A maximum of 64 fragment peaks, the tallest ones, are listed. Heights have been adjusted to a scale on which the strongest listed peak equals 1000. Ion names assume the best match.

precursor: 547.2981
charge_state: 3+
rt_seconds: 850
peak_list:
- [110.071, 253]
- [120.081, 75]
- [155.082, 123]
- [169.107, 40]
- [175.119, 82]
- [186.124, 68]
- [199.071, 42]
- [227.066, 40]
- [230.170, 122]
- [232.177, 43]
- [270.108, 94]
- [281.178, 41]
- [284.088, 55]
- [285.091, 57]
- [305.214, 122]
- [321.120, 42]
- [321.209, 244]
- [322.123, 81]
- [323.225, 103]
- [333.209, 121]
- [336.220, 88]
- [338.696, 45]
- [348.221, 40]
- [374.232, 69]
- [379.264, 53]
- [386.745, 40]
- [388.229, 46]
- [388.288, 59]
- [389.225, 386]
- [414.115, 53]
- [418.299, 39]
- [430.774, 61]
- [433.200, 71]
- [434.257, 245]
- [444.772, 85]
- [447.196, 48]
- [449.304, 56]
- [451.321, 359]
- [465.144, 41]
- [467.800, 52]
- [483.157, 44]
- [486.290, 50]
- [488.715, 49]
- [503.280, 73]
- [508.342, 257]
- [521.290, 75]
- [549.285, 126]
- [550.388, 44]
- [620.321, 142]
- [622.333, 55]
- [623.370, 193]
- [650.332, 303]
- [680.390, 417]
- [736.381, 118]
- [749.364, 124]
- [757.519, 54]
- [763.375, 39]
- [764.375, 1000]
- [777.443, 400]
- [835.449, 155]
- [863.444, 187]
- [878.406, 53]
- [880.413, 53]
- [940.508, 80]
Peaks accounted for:
| m/z | ion |
|---|---|
| 451.321 | y1 +K(tmtpro) |
| 508.342 | y2 +G |
| 623.370 | y3 +D |
| 680.390 | y4 +G |
| 777.443 | y5 +P |
| 389.225 | y5++ |
| 434.257 | b1 +(tmtpro)-E |
| 521.290 | b2 +S |
| 650.332 | b3 +E |
| 764.375 | b4 +N |
| 863.444 | b5 +V |
| 503.280 | b2-H2O |
| 622.333 | a3 |
| 736.381 | a4 |
| 835.449 | a5 |
| 155.082 | internal PG |
| 270.108 | internal PGD |
| 305.214 | intact tag |
Candidate: (tmtpro)-ESENVPGDGK(tmtpro)
Match probability: 99%
Also possible: none in contention
PTMs: a TMTpro tag on the N-terminus and a TMTpro tag on K10
Elemental formula: C57[13C]14H116N14[15N]4O25
Mass error: +0.9 ppm
Share of listed intensity explained: 58%
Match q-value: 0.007
Measured neutral mass: 1638.872 Da

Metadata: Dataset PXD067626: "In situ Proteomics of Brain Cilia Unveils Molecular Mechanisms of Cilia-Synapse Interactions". Sample species: Mus musculus. The sample: extract: streptavidin-enriched biotinylated proteins; fraction: fraction 2. Digestion protease: trypsin. Tandem mass spectra were obtained by HCD.